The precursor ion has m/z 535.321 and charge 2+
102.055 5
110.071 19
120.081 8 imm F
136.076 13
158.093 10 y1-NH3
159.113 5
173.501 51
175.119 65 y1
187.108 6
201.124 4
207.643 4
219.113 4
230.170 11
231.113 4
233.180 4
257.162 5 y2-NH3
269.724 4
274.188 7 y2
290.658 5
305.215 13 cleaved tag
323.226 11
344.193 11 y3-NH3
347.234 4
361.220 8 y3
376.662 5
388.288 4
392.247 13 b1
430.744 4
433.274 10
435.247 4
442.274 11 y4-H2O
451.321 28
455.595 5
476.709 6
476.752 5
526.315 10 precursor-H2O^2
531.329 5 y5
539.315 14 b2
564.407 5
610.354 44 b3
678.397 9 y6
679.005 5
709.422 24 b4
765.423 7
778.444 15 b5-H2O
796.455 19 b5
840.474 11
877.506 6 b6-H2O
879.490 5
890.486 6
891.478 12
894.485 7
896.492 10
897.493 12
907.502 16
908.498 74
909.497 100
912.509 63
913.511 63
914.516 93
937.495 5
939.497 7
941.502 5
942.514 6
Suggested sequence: [TMTpro]-SFAVSVR (prob. 0.99)
Chemical formula: C42[13C]7H81N11[15N]2O13 | Cleavages seen: 6 of 6 | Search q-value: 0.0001 | Source protein: Dolichyl pyrophosphate Man9GlcNAc2 alpha-1,3-glucosyltransferase (Alg6, Q3TAE8) | Location: 420-426 | Species: Mus musculus | Measured neutral mass: 1068.627 Da | Residues the ladder does not order: none

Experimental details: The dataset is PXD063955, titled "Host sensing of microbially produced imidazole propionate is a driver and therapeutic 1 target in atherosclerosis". The specimen is from Mus musculus. Cleavage enzyme: trypsin. MS instrument: Orbitrap Fusion | fragmentation: HCD.